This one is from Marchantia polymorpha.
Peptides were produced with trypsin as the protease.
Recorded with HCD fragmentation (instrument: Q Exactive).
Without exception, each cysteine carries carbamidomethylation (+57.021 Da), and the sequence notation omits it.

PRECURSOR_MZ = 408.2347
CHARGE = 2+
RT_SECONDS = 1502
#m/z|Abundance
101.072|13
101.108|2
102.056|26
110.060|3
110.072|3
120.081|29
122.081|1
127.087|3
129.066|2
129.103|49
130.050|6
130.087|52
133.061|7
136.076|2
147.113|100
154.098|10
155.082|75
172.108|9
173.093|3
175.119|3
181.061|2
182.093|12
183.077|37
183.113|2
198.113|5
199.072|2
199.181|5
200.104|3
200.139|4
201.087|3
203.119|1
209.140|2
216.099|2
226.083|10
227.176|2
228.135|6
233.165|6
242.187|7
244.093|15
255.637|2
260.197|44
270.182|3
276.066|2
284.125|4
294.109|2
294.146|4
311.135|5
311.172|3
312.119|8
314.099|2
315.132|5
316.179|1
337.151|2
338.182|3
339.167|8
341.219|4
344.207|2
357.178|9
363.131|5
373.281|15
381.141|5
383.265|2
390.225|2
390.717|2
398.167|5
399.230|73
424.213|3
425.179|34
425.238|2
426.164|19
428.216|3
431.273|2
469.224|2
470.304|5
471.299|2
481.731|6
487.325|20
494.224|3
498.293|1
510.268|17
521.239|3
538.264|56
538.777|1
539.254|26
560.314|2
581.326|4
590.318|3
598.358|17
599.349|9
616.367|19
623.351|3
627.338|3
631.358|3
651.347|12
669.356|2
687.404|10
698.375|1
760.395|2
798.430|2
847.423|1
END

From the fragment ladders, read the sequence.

For precursor m/z 408.2347 and charge 2+: neutral mass 814.455 Da.

y series | from C-terminus | start H2O + H+ (19.018):
y1 147.113: +128.095 = K
y2 260.197: +113.084 = L/I
y3 373.281: +113.084 = L/I
y4 487.325: +114.044 = N
y5 616.367: +129.042 = E
y6 687.404: +71.037 = A
From the last y ion up to MH+: 128.06 = Q

For the b series, read from the N-terminus and start from a proton (1.007):
b2 200.104: +199.097 = a gap that may be A + Q (this step gives no order)
b 669.356: +469.252 = an open gap
What is left from the last b ion to MH+ less water: 128.10 = K

The matched sequence, QAENLLK, has a theoretical mass of 814.455 Da. Telling L from I takes more than these masses.

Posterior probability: 99%
Fragment matches: a1 101.072; imm K 101.108; imm E 102.056; y1-H2O 129.103; y1-NH3 130.087; y1 147.113; a2 172.108; internal AE-CO 173.093; b2-H2O 182.093; b2-NH3 183.077; internal LL-CO 199.181; b2 200.104; internal NL-CO 200.139; internal AE 201.087; internal EN-CO 216.099; internal EN-H2O 226.083; internal LL 227.176; internal NL 228.135; y2-H2O 242.187; internal EN 244.093; y2 260.197; b3-H2O 311.135; b3-NH3 312.119; internal AEN 315.132; internal ENL-H2O 339.167; internal NLL 341.219; y6^2+ 344.207; internal ENL 357.178; y3 373.281; precursor-H2O^2+ 399.230; b4-H2O 425.179; b4-NH3 426.164; internal AENL 428.216; y4 487.325; b5-H2O 538.264; y5-H2O 598.358; y5 616.367; b6-H2O 651.347; b6 669.356; y6 687.404